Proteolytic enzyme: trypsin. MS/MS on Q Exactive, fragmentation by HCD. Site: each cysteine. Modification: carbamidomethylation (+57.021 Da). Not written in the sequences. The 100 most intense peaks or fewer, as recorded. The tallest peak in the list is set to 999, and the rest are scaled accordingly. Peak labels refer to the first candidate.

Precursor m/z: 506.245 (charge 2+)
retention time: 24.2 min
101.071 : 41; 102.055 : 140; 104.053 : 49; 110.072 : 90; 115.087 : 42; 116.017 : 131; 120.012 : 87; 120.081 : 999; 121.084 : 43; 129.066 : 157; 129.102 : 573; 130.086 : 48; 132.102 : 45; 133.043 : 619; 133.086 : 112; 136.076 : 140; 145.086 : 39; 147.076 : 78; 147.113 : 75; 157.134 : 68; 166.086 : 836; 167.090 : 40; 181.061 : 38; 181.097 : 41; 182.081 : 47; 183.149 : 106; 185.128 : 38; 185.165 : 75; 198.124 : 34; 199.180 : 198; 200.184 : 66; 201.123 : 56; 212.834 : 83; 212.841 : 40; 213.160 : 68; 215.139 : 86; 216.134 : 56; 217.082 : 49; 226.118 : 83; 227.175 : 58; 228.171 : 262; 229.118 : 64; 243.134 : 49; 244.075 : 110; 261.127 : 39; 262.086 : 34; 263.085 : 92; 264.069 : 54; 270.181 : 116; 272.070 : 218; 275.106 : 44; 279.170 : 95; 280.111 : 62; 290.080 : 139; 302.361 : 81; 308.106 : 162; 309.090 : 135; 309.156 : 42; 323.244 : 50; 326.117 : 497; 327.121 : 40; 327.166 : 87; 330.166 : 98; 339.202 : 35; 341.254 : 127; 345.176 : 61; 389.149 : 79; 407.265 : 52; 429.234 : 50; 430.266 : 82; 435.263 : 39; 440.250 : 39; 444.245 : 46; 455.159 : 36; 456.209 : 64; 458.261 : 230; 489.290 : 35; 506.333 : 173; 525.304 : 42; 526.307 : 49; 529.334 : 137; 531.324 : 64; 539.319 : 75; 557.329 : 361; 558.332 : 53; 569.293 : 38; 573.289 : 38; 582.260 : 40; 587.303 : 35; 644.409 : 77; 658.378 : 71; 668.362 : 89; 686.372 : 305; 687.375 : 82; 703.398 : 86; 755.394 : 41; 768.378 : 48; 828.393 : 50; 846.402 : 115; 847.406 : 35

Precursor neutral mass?
1010.475 Da = 2 × (m/z − 1.00728).

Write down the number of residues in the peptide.
It contains 8 residues.

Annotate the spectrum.
166.09 = y1 | 326.12 = y2 | 455.16 = y3 | 216.13 = b2 | 345.18 = b3 | 458.26 = b4 | 557.33 = b5 | 279.17 = b5(2+) | 686.37 = b6 | 846.40 = b7 | 308.11 = y2-18 | 198.12 = b2-18 | 327.17 = b3-18 | 440.25 = b4-18 | 539.32 = b5-18 | 668.36 = b6-18 | 828.39 = b7-18 | 430.27 = a4 | 529.33 = a5 | 658.38 = a6 | 330.17 = SEI internal | 389.15 = VEC internal | 429.23 = SEIV internal | 102.06 = E immonium | 120.08 = F immonium | 133.04 = C(cam) immonium | 121.08 = F immonium iso1 | 167.09 = y1 iso1 | 327.12 = y2 iso1 | 558.33 = b5 iso1 | 687.38 = b6 iso1 | 847.41 = b7 iso1

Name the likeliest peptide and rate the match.
KSEIVECF
Match confidence: very high, 99%

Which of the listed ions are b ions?
b2, b3, b4, b5, b6 and b7.

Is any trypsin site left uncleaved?
The number of missed sites is 1: after K1.

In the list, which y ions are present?
y1, y2 and y3.

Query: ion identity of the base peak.
m/z 120.081 is assigned as F immonium, that is, the immonium ion of phenylalanine.